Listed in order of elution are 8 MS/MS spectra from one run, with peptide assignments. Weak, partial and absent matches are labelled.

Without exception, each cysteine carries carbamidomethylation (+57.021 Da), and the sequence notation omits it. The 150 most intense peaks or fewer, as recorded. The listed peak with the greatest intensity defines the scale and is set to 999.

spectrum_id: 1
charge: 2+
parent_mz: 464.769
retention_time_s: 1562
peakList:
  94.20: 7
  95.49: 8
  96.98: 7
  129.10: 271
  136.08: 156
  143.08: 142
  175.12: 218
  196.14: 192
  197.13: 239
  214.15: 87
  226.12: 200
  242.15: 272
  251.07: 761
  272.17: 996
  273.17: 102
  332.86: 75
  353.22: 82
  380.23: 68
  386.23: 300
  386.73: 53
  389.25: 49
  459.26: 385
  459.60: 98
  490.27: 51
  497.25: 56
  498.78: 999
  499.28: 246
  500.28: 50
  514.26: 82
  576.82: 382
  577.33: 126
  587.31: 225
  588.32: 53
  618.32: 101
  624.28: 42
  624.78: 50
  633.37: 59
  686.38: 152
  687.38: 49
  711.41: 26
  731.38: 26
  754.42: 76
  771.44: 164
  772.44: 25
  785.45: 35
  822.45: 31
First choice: AAVVSIDPR via the M+1 peak, firm
Backbone bonds with an ion: 5 of 8
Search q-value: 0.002
Observed mass: 927.523 Da (M+1 peak)
Fragment annotation: 143.08 b2+; 175.12 y1+; 214.15 a3+; 242.15 b3+; 272.17 y2+; 273.17 y2+ iso1; 587.31 y5+; 588.32 y5+ iso1; 686.38 y6+; 687.38 y6+ iso1; 785.45 y7+

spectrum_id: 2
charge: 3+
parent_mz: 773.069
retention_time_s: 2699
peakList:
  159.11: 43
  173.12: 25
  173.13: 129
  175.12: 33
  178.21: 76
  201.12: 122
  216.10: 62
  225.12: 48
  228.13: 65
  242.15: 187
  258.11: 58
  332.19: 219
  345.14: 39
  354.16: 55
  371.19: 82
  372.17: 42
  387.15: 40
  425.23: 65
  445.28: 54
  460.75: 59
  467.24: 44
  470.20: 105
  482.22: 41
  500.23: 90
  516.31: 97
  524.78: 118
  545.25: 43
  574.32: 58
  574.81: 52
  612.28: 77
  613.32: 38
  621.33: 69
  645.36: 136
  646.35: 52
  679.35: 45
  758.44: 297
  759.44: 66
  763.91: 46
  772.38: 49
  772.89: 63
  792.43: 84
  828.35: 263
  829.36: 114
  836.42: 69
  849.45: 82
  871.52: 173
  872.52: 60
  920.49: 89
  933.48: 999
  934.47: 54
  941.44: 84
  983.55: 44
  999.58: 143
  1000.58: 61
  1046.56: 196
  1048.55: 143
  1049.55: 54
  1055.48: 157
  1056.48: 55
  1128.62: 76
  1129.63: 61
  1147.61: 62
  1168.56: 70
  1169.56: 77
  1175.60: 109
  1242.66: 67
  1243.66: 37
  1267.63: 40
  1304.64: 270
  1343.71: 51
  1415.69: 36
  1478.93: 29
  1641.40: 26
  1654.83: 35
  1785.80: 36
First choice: SVVHAANLGAQVINISEAACYK via the M+2 peak, firm
Backbone bonds with an ion: 11 of 21
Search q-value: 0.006
Observed mass: 2316.185 Da (M+2 peak)
Fragment annotation: 159.11 a2+; 242.15 internal-LGA; 425.23 b9++; 460.75 b10++; 470.20 y3+; 524.78 b11++; 574.32 b12++; 574.81 b12++ iso1; 612.28 y5+; 679.35 b7+; 792.43 b8+; 828.35 y7+; 829.36 y7+ iso1; 849.45 b9+; 920.49 b10+; 941.44 y8+; 1048.55 b11+; 1049.55 b11+ iso1; 1055.48 y9+; 1056.48 y9+ iso1; 1147.61 b12+; 1168.56 y10+; 1169.56 y10+ iso1; 1267.63 y11+

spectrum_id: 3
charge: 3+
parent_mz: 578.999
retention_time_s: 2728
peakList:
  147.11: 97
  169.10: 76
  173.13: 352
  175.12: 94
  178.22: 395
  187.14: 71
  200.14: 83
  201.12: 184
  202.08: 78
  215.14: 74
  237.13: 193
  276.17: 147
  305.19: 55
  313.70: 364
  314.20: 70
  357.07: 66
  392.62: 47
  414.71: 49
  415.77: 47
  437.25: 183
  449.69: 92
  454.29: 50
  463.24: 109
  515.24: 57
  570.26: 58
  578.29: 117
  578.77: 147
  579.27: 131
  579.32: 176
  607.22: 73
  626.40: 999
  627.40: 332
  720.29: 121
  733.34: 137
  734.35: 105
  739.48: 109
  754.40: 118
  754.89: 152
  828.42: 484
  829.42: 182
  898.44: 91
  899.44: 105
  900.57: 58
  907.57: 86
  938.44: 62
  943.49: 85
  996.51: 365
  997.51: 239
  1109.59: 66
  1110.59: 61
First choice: SDRVIAADPAIPQLLR, good
Backbone bonds with an ion: 5 of 15
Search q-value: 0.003
Observed mass: 1733.975 Da
Fragment annotation: 169.10 internal-PA; 175.12 y1+; 305.19 y5-NH3++; 313.70 y5++; 314.20 y5++ iso1; 414.71 b8++; 454.29 y8++; 463.24 b9++; 626.40 y5+; 627.40 y5+ iso1; 739.48 y6+; 828.42 b8+; 829.42 b8+ iso1; 907.57 y8+; 996.51 b10+; 997.51 b10+ iso1; 1109.59 b11+; 1110.59 b11+ iso1

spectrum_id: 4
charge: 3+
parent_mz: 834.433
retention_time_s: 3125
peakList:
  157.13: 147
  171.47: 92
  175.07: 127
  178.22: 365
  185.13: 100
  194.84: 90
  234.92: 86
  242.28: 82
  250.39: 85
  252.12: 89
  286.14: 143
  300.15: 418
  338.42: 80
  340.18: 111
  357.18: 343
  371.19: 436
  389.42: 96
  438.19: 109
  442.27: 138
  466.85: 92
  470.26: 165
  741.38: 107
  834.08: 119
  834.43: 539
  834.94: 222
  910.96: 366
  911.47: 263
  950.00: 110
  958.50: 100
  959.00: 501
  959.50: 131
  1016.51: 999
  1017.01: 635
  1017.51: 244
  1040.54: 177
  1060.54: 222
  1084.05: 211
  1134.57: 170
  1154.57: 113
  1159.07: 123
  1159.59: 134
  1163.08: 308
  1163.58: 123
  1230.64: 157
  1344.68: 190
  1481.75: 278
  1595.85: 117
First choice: AIDAVPNPEIHNGLAVQMIDEVR, good
Backbone bonds with an ion: 9 of 22
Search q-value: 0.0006
Observed mass: 2500.277 Da
Fragment annotation: 157.13 a2+; 185.13 b2+; 286.14 internal-DAV; 300.15 b3+; 340.18 internal-PEI; 371.19 b4+; 438.19 internal-PNPE; 442.27 a5+; 470.26 b5+; 741.38 y13++; 910.96 y16++; 911.47 y16++ iso1; 1016.51 y18++; 1017.01 y18++ iso1; 1017.51 y18++ iso2; 1060.54 y9+; 1159.07 y21++; 1230.64 y11+; 1344.68 y12+; 1481.75 y13+

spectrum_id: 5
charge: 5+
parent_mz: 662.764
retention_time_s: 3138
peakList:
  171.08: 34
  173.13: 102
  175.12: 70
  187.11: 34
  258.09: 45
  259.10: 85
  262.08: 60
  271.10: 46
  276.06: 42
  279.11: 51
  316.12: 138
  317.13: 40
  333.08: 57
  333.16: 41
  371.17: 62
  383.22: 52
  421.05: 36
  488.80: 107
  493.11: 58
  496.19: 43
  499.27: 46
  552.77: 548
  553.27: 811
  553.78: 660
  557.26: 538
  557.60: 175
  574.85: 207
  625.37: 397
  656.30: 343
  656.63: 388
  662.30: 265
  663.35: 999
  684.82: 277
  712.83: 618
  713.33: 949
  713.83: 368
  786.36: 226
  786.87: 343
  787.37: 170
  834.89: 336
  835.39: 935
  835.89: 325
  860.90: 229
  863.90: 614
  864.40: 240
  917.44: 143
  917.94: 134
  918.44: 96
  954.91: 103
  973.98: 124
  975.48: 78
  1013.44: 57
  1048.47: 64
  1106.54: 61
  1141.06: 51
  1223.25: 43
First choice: AREAALYAEQCKDVDIIITTALIPGRPAPR via the M+1 peak, good
Backbone bonds with an ion: 8 of 29
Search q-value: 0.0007
Observed mass: 3308.784 Da (M+1 peak)
Fragment annotation: 175.12 y1+; 488.80 y9++; 574.85 y11++; 625.37 y12++; 860.90 b15++; 917.44 b16++; 917.94 b16++ iso1; 918.44 b16++ iso2; 973.98 b17++; 975.48 b9+

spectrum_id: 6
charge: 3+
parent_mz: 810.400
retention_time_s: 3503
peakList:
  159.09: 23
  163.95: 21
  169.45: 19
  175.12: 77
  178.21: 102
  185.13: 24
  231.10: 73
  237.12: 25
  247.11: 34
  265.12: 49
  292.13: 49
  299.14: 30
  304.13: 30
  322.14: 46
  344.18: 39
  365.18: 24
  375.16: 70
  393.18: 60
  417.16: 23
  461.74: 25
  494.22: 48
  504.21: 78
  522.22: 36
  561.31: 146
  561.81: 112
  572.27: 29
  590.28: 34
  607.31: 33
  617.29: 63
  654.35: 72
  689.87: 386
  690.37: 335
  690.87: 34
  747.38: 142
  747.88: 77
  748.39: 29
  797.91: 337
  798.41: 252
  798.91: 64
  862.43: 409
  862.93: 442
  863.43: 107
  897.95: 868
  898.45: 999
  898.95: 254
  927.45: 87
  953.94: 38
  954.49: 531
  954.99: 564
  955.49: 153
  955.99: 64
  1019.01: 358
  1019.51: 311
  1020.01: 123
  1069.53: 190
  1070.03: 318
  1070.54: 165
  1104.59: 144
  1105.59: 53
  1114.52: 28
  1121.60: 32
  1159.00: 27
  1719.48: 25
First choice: AGYTELAETDAWPAAGRFFTVR, firm
Backbone bonds with an ion: 11 of 21
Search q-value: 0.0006
Observed mass: 2428.178 Da
Fragment annotation: 159.09 Imm-W; 175.12 y1+; 185.13 internal-LA; 231.10 internal-TE; 237.12 internal-YT-CO; 247.11 internal-YT-H2O; 265.12 internal-YT; 292.13 b3+; 304.13 internal-GYT-H2O; 322.14 internal-GYT; 344.18 internal-TEL; 365.18 a4+; 375.16 b4-H2O+; 393.18 b4+; 417.16 internal-AETD; 494.22 a5+; 504.21 b5-H2O+; 522.22 b5+; 561.31 y10++; 561.81 y10++ iso1; 617.29 b6-H2O+; 654.35 y11++; 689.87 y12++; 690.37 y12++ iso1; 690.87 y12++ iso2; 747.38 y13++; 747.88 y13++ iso1; 748.39 y13++ iso2; 797.91 y14++; 798.41 y14++ iso1; 798.91 y14++ iso2; 862.43 y15++; 862.93 y15++ iso1; 863.43 y15++ iso2; 897.95 y16++; 898.45 y16++ iso1; 898.95 y16++ iso2; 954.49 y17++; 954.99 y17++ iso1; 955.49 y17++ iso2; 955.99 y17++ iso3; 1019.01 y18++; 1019.51 y18++ iso1; 1020.01 y18++ iso2; 1069.53 y19++; 1070.03 y19++ iso1; 1070.54 y19++ iso2; 1104.59 y10-NH3+; 1105.59 y10-NH3+ iso1

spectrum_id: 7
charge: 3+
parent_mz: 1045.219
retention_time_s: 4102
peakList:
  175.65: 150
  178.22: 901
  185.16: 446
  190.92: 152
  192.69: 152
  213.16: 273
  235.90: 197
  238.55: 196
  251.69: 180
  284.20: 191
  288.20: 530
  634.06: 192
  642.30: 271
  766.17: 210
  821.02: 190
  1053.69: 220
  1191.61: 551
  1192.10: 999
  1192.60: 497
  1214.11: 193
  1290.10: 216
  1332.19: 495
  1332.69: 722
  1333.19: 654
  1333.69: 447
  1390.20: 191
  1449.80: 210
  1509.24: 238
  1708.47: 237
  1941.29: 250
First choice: VIAADPAIPQLLRVNGFTIGMQTCYDLR via the M+1 peak, tentative
Observed mass: 3132.635 Da (M+1 peak)
Fragment annotation: 185.16 a2+; 213.16 b2+; 284.20 b3+; 288.20 y2+; 1191.61 y20++; 1192.10 y20++ iso1; 1192.60 y20++ iso2; 1332.19 y23++; 1332.69 y23++ iso1; 1333.19 y23++ iso2; 1333.69 y23++ iso3

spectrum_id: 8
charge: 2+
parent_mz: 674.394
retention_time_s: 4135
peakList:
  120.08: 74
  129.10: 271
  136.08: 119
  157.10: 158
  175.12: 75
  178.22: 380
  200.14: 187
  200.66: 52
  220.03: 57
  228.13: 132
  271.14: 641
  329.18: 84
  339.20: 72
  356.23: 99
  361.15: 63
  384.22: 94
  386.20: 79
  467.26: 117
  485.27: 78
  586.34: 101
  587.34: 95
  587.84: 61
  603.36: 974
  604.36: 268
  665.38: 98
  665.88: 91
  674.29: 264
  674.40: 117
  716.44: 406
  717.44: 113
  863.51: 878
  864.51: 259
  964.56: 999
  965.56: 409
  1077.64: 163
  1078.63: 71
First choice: GVNLTFLPFIAR, firm
Backbone bonds with an ion: 7 of 11
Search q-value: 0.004
Observed mass: 1346.773 Da
Fragment annotation: 120.08 Imm-F; 129.10 a2+; 157.10 b2+; 175.12 y1+; 200.14 internal-NL-CO; 228.13 internal-NL; 271.14 b3+; 329.18 internal-NLT; 356.23 a4+; 384.22 b4+; 467.26 b5-H2O+; 485.27 b5+; 586.34 y5-NH3+; 603.36 y5+; 604.36 y5+ iso1; 665.38 parent-H2O++; 665.88 parent-H2O++ iso1; 716.44 y6+; 717.44 y6+ iso1; 863.51 y7+; 864.51 y7+ iso1; 964.56 y8+; 965.56 y8+ iso1; 1077.64 y9+

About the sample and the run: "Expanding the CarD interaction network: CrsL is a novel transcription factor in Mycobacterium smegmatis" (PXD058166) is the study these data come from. Sample: Mycolicibacterium smegmatis. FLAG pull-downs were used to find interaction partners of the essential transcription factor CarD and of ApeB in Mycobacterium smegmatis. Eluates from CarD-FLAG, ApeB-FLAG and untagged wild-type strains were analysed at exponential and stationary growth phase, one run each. Sample conditions: material: cells; genotype: ApeB-FLAG; treatment: anhydrotetracycline induction; dose: 10 ng/mL anhydrotetracycline; time: stationary phase (24 h); medium: Middlebrook 7H9 with 0.2% glycerol and 0.05% Tween 80; extract: anti-FLAG immunoprecipitation eluate. Peptides were produced with trypsin as the protease. Measured on Orbitrap Fusion Lumos (HCD).